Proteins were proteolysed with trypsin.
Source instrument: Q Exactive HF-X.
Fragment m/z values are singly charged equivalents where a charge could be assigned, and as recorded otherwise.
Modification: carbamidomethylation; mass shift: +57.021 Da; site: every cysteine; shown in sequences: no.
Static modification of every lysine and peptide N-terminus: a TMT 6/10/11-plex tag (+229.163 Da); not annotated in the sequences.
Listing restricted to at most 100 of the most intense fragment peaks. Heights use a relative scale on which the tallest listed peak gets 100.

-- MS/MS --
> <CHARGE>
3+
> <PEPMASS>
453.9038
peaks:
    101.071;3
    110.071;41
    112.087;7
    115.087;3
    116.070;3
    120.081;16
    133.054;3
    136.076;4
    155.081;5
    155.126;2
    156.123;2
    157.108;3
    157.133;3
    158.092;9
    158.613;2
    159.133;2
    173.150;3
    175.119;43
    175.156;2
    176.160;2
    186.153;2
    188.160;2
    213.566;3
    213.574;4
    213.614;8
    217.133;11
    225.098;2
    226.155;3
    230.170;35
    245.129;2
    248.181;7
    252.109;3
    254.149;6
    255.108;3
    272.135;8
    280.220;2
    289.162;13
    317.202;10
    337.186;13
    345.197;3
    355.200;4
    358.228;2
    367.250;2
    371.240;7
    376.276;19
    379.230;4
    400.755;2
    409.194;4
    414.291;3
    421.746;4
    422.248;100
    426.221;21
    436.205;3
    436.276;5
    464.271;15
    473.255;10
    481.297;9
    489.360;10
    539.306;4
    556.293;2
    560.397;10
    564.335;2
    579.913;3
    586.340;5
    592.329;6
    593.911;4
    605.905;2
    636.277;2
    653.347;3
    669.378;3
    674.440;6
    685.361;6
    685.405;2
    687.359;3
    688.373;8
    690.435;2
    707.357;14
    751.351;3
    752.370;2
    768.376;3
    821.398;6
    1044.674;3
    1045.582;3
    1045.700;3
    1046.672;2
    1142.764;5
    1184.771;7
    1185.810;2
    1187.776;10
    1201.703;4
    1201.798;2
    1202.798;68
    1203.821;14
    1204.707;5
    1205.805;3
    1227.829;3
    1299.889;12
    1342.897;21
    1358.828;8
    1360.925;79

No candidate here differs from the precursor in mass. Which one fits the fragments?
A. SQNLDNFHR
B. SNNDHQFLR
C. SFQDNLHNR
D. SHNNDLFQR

(C)

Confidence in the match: confident, 99%
Fragment annotation: y1 at 175.119, y2 at 289.162, y3 at 426.221, y3^2 at 213.614, y4 at 539.306, y5 at 653.347, y6 at 768.376, b1 at 317.202, b2 at 464.271, b3 at 592.329, b4 at 707.357, b5 at 821.398, y1-H2O at 157.108, y1-NH3 at 158.092, y2-NH3 at 272.135, y3-NH3 at 409.194, y6-NH3 at 751.351, a2 at 436.276, a3 at 564.335, immonium Q at 101.071, immonium H at 110.071, immonium R-NH3 at 112.087, immonium F at 120.081, tag ion at 230.170